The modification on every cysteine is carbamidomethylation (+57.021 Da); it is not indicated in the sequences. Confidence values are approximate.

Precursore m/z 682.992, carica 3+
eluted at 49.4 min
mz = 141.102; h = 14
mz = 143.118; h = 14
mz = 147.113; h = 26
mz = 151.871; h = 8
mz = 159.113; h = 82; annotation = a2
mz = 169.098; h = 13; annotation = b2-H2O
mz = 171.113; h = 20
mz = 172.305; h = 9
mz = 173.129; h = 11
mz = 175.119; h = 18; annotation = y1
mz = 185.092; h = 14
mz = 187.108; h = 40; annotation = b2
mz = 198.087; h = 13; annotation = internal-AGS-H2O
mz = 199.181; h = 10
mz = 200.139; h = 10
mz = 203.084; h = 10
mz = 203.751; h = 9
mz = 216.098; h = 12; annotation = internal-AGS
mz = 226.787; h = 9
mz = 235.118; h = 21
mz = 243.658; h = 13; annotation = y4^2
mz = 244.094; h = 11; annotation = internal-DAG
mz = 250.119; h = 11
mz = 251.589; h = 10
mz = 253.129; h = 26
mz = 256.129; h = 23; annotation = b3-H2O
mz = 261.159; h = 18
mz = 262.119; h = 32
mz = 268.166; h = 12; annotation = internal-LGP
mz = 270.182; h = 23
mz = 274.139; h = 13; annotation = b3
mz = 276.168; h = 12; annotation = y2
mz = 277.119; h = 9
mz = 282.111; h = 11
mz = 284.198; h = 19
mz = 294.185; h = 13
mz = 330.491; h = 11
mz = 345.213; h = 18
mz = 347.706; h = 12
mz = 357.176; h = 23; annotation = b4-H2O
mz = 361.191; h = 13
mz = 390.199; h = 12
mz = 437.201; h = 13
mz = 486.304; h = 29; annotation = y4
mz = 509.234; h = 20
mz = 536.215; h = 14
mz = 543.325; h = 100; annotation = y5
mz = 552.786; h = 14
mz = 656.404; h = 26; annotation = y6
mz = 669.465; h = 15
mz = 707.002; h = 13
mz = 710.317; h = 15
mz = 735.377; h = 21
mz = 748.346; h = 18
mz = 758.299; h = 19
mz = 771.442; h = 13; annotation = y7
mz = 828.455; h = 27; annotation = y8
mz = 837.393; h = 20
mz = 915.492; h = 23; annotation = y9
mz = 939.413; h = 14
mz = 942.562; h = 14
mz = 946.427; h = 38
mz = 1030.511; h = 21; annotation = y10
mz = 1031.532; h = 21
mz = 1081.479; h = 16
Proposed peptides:
1. SVSTPSDAGSQDSGDLGPLTR 99%
Formula: C82H135N25O36; Cleavages seen: 11 of 20; Taxon: Mus musculus; Measured neutral mass: 2045.954 Da

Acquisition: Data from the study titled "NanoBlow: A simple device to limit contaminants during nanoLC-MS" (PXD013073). Source species: Mus musculus. Digestion was done with trypsin. Spectra from Q Exactive, fragmentation method HCD.